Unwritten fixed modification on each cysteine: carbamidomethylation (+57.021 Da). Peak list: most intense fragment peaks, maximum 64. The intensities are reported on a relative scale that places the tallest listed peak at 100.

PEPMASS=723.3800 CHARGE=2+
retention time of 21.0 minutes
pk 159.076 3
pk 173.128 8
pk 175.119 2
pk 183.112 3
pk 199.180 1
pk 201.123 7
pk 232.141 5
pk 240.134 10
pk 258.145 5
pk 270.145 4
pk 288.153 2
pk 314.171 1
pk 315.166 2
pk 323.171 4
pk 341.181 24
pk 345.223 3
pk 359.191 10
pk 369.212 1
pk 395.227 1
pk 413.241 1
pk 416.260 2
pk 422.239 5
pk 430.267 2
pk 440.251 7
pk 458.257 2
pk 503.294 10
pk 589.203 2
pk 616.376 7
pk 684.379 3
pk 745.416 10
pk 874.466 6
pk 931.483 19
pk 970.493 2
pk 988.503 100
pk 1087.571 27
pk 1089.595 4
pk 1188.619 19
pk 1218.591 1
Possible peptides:
- ASVTVGGEQ(+0.98)ISAIGR (secure, 99%)
Elemental formula: C60H104N18O23
Intensity explained: 93%
Bonds covered: 13 of 14
Species: Homo sapiens
Measured neutral mass: 1444.745 Da
Peak identities: 175.12 = y1, 232.14 = y2, 345.22 = y3, 416.26 = y4, 503.29 = y5, 616.38 = y6, 745.42 = y7, 874.47 = y8, 931.48 = y9, 988.50 = y10, 1087.57 = y11, 1188.62 = y12, 159.08 = b2, 258.15 = b3, 359.19 = b4, 458.26 = b5, 970.49 = y10-18, 240.13 = b3-18, 341.18 = b4-18, 440.25 = b5-18, 430.27 = a5, 173.13 = int(VT-28), 183.11 = int(VT-18), 201.12 = int(VT), 270.15 = int(SVT-18), 288.15 = int(SVT), 315.17 = int(TVGG)

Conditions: The sample was obtained from Homo sapiens. Sample conditions: run type: fraction series; strain: HEK293; material: cells; fraction: 15. Protease: trypsin. Fragmented by HCD.